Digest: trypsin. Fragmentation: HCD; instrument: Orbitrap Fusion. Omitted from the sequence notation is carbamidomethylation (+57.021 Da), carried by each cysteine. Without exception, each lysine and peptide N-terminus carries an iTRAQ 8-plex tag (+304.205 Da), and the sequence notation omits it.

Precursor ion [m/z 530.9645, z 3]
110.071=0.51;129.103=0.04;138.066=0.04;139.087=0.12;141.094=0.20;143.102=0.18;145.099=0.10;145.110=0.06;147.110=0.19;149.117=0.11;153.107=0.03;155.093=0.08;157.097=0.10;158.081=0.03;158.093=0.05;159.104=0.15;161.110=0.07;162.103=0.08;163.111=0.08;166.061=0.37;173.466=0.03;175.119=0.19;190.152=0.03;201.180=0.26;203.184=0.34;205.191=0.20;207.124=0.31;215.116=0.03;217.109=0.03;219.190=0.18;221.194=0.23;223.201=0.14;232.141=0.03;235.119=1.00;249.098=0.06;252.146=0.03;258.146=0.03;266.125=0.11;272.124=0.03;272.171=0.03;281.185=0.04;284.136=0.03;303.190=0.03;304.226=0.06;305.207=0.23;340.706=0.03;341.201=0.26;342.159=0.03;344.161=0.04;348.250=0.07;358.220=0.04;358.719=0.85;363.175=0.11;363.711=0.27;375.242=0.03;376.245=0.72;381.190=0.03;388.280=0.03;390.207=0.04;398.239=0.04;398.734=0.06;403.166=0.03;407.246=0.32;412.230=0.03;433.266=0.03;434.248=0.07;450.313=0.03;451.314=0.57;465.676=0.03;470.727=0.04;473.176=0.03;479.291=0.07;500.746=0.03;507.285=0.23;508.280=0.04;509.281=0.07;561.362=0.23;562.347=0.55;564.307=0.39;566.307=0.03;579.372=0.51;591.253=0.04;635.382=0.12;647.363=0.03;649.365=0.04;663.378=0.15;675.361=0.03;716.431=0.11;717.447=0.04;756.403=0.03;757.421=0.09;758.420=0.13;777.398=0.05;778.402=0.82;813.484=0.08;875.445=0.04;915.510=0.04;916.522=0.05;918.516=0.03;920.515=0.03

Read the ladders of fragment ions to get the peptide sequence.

With m/z 530.9645 and charge 3+, the precursor has a neutral mass of 1589.872 Da.

The y series goes from the C-terminus, and its starting value is water plus a proton (19.018):
y1 451.314: +432.296 = K(+304.21)
y2 579.372: +128.058 = Q
y3 716.431: +137.059 = H
y4 813.484: +97.053 = P
Going from the last y ion to the whole peptide (MH+): 777.39 = a gap, not read here

With a proton (1.007) as the starting point, the b ladder from the N-terminus reads:
b1 376.245: +375.238 = A with the terminal +304.21
b2 507.285: +131.040 = M
b3 564.307: +57.022 = G
b4 663.378: +99.071 = V
b5 778.402: +115.024 = D
b6 875.445: +97.043 = P
From the last b ion to the whole peptide (MH+, less water): 697.42 = a gap, not read here

The peptide AMGVDPHQK is the match, with a theoretical mass of 1589.881 Da.

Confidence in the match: secure, 99%
Explained peaks:
- imm. H, 110.07
- int GV-28, 129.10
- int GV, 157.10
- int PH-28, 207.12
- int PH, 235.12
- int HQ, 266.13
- int GVD, 272.12
- a1, 348.25
- y3^2, 358.72
- int PHQ, 363.18
- b1, 376.25
- y4-17^2, 398.73
- y4^2, 407.25
- y1, 451.31
- a2, 479.29
- b2, 507.29
- y2-18, 561.36
- y2-17, 562.35
- b3, 564.31
- y2, 579.37
- a4, 635.38
- b4, 663.38
- y3, 716.43
- b5, 778.40
- y4, 813.48
- b6, 875.45